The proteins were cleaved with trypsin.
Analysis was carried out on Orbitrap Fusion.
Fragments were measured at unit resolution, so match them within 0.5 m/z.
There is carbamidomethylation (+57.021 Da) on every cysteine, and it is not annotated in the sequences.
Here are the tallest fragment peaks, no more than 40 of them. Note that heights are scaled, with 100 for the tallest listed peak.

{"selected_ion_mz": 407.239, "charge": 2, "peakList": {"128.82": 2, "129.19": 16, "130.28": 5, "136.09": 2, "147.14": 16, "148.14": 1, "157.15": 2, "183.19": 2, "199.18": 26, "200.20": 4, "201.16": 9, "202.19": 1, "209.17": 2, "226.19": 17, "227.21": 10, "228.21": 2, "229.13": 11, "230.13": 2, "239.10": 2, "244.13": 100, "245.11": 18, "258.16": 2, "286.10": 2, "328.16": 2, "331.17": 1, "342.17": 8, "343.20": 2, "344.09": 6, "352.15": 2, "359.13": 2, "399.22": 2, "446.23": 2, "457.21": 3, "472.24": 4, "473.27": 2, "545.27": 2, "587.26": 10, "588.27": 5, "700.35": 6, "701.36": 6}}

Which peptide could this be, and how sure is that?
ILDLDPK (very high)

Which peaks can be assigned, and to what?
ion	m/z
y2	244.13
a2	199.18
y2-H2O	226.19
y1	147.14
y1-H2O	129.19
y5	587.26
y6	700.35
y4	472.24
b2-H2O	209.17
y3	359.13

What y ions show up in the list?
y1, y2, y3, y4, y5 and y6.

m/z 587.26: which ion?
At m/z 587.26: y5, corresponding to the last 5 residues (DLDPK), charge 1+.